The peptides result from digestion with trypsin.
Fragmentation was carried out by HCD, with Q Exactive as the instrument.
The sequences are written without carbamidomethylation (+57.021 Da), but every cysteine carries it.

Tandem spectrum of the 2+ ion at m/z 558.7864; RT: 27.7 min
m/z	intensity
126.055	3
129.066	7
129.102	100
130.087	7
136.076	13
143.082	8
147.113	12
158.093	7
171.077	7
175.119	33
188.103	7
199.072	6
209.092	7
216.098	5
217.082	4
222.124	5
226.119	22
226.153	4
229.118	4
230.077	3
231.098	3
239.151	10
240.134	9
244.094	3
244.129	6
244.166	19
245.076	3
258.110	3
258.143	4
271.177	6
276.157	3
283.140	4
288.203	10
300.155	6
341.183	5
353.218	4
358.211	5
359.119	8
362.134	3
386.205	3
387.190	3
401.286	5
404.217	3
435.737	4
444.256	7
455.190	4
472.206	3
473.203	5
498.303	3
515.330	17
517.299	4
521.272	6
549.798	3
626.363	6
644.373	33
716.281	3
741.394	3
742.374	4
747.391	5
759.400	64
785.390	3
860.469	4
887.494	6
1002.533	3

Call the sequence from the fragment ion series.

For precursor m/z 558.7864 and charge 2+: neutral mass 1115.558 Da.

For the y series, read from the C-terminus and start from water plus a proton (19.018):
y1 175.119: +156.101 = R
y2 288.203: +113.084 = L/I
y3 401.286: +113.083 = L/I
y4 515.330: +114.044 = N
y5 644.373: +129.043 = E
y6 759.400: +115.027 = D
y7 887.494: +128.094 = K
Delta mass, final y ion to intact peptide (MH+): 229.07 = perhaps D + N (order unknown)

b ions read from the N-terminal end; the starting point is a proton (1.007):
b? 230.077: +229.070 = perhaps D + N (order unknown)
b? 473.203: +243.126 = perhaps D + K, or R + S (order unknown)
b? 716.281: +243.078 = perhaps D + Q, or E + N (order unknown)
(MH+ - H2O) less the final b ion: 382.27 = unidentified residues

The steps fix [229.070]KDENLLR, where a mass stands for residues that they leave open. Mass does not tell L from I, so L stands for either.

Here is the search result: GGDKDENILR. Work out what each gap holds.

229.070 Da is GGD, whose residues add up to 229.070.
The whole peptide comes to 1115.557 Da, against 1115.558 measured.

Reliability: confident, 99%
Marked peaks: y6 (759.400), y5 (644.373), y1 (175.119), y4 (515.330), y2 (288.203), internal DEN (359.119), y1-NH3 (158.093), y7 2+ (444.256), internal DK (244.129), y7 (887.494), y2-NH3 (271.177), y9-H2O 2+ (521.272), y5-H2O (626.363), b5 (473.203), internal EN-CO (216.098), y3 (401.286), y7-NH3 2+ (435.737), b5-H2O (455.190), y6-NH3 (742.374), internal DE-CO (217.082), y4-NH3 (498.303), b3 (230.077), b7 (716.281), internal DE (245.076), y6-H2O (741.394), internal DENI (472.206), internal EN (244.094)